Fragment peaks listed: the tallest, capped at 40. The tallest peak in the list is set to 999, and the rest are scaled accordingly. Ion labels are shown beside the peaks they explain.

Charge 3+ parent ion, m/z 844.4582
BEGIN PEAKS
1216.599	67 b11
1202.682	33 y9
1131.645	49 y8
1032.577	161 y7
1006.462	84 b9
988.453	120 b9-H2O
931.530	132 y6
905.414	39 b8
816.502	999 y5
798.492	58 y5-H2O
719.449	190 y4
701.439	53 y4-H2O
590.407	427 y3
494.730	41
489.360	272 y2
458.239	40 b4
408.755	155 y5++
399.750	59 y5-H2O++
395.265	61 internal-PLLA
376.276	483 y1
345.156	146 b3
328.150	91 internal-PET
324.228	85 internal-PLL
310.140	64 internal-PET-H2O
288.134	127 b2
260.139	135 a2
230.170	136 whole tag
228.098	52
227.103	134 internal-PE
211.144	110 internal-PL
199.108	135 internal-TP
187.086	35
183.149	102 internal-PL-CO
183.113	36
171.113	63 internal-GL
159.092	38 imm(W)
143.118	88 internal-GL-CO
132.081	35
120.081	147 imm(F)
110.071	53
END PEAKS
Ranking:
1. TWGLFDGQTPLLAVTDPETIK(+229.16) (prob. 99%)
Monoisotopic mass: 2530.3522 Da; Backbone bonds with an ion: 15 of 20; Source protein: Cytochrome P450 3A11 (Cyp3a11, Q64459); Residues: 71-91; Organism: Mus musculus; Observed mass: 2530.353 Da

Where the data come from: Species of origin: Mus musculus. Sample details: strain: C57BL/6N; sex: male and female mixed in TMT set. Enzyme: trypsin. Precursors were fragmented using HCD; instrument: Orbitrap Exploris 240.